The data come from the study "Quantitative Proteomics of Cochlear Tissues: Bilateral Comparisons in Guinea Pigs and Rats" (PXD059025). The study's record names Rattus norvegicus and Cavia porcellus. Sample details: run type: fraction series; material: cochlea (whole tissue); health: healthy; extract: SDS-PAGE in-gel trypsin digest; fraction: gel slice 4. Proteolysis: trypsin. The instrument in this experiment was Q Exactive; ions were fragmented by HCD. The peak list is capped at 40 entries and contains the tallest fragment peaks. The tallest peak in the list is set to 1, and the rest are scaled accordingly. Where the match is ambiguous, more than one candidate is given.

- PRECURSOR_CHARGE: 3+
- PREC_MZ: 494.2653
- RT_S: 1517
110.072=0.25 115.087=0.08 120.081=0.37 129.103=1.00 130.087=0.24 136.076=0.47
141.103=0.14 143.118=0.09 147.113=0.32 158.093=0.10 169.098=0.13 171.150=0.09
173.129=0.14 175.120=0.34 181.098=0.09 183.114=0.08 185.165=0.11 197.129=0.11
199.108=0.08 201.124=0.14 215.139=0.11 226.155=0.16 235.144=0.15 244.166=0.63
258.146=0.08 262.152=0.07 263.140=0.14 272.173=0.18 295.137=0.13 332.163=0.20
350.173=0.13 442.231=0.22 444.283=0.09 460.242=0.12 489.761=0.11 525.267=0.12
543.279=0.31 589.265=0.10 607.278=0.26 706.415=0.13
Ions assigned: 147.113: y1 +K, 244.166: y2 +P, 444.283: y4 +SL, 706.415: y6 +YV, 460.242: b4, 607.278: b5 +M(ox), 129.103: y1-H2O, 130.087: y1-NH3, 226.155: y2-H2O, 442.231: b4-H2O, 543.279: b5-CH4SO, 589.265: b5-H2O, 295.137: b5-H2O++, 332.163: int. PAY, 350.173: int. YVS, 136.076: immonium Y
Leading candidate: KTETM(ox)PAYVSLPK
Estimated confidence: 99%
Other possibilities: none
Modified residues: oxidation on M5; Elemental formula: C66H109N15O21S; Calculated mass: 1479.7643 Da; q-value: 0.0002; Protein: Serine proteinase inhibitor A3K (SERPINA3K, P22323); Position in protein: 294-306; Precursor neutral mass: 1479.774 Da; Order taken from the database: K1-T4, P6-A7, Y8-V9, S10-L11